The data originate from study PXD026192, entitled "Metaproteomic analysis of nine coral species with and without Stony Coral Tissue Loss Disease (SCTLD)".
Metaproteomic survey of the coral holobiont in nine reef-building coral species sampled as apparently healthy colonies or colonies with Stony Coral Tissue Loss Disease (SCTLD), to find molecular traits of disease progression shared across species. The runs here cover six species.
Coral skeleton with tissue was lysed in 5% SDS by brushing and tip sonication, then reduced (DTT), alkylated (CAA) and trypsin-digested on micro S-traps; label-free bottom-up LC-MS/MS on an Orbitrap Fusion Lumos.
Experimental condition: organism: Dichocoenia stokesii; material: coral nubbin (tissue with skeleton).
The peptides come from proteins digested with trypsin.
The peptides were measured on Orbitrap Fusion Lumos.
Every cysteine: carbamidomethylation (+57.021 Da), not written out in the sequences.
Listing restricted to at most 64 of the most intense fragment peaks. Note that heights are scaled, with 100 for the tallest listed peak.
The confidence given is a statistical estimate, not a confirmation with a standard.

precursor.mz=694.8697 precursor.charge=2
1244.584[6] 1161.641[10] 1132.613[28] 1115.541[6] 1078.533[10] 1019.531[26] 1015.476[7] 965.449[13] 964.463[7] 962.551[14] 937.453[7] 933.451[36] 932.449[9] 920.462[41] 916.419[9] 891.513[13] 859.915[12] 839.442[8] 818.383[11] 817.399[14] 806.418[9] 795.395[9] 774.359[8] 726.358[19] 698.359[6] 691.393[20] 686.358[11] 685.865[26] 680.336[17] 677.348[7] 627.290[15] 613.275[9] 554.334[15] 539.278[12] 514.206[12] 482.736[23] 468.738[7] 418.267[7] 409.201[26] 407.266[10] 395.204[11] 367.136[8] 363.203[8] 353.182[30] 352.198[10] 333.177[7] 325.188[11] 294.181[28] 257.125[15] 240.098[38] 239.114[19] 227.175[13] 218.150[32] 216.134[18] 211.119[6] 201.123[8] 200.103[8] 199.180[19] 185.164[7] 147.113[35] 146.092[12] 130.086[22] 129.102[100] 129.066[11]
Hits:
1) QQLVNDHFLFK, 99%
Mods: none
Elemental formula: C65H97N17O17
Calculated monoisotopic mass: 1387.7248 Da
Matched intensity: 63%
Backbone bonds with an ion: 9 of 10
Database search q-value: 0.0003
Precursor neutral mass: 1387.725 Da
Order not shown by the fragments: none
Explained peaks: y1-H2O at 129.102, y1-NH3 at 130.086, y1 at 147.113, b2-H2O at 239.114, b2-NH3 at 240.098, b2 at 257.125, y2 at 294.181, b3-H2O at 352.198, b3-NH3 at 353.182, internal-NDH at 367.136, y6-NH3++ at 395.204, y3 at 407.266, b7-H2O++ at 409.201, b8-H2O++ at 482.736, internal-NDHF at 514.206, b9-H2O++ at 539.278, y4 at 554.334, b6-H2O at 680.336, prec-H2O++ at 685.865, prec-NH3++ at 686.358, y5 at 691.393, y6 at 806.418, b7-H2O at 817.399, b7-NH3 at 818.383, y7 at 920.462, b8-H2O at 964.463, b8-NH3 at 965.449, y8 at 1019.531, b9-NH3 at 1078.533, y9 at 1132.613